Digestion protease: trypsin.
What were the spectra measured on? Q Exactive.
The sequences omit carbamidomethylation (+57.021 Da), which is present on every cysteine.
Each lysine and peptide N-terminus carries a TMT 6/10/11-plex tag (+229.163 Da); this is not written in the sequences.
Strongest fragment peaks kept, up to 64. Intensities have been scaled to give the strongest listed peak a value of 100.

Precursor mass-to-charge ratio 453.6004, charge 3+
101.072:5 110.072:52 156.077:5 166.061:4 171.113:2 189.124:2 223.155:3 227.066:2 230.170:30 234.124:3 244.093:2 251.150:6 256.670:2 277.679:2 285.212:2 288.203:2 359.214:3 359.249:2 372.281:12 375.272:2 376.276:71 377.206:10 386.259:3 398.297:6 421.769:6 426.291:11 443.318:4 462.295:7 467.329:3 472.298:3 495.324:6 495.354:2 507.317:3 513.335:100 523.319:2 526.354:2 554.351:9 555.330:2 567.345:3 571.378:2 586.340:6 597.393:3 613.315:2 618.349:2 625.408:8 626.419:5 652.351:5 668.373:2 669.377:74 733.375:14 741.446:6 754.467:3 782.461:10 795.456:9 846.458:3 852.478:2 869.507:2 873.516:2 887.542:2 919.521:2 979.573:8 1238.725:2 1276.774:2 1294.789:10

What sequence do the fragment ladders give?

From precursor m/z 453.6004 and charge 3+, the neutral mass comes to 1357.779 Da.

The y series goes from the C-terminus, and its starting value is water plus a proton (19.018):
y1 376.276: +357.258 = K(+229.16)
y2 513.335: +137.059 = H
y3 626.419: +113.084 = L/I
y4 741.446: +115.027 = D
y5 869.507: +128.061 = Q
Last y -> MH+ (whole peptide): 489.28 = possibly L/I + M(+15.99), or P + Y, after taking off the terminal +229.16 (order not shown)

b ladder as read from the N-terminus, with a proton (1.007) as the base:
b1 377.206: +376.199 = M(+15.99) with the terminal +229.16
b3 618.349: +241.143 = possibly L/I + Q (order not shown)
b4 733.375: +115.026 = D
b5 846.458: +113.083 = L/I
Final b -> MH+ less water: 494.32 = possibly H + K(+229.16) (order not shown)

From b 377.206, y 869.507 and the neutral mass: 113.08 = L/I

matched_peptide = M[+15.9949]IQDLHK; calculated_mass = 1357.779 Da. Note that the steps do not separate L from I.

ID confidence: 0.99
Matched peaks: 513.335 = y2+ | 669.377 = b4-CH4SO+ | 376.276 = y1+ | 110.072 = imm H | 230.170 = whole tag | 733.375 = b4+ | 426.291 = b2-CH4SO+ | 377.206 = b1+ | 782.461 = b5-CH4SO+ | 554.351 = b3-CH4SO+ | 462.295 = a2+ | 251.150 = internal LH | 495.324 = y2-H2O+ | 741.446 = y4+ | 626.419 = y3+ | 101.072 = imm Q | 223.155 = internal LH-CO | 846.458 = b5+ | 244.093 = internal QD | 618.349 = b3+ | 852.478 = y5-NH3+ | 869.507 = y5+ | 359.249 = y1-NH3+ | 919.521 = b6-CH4SO+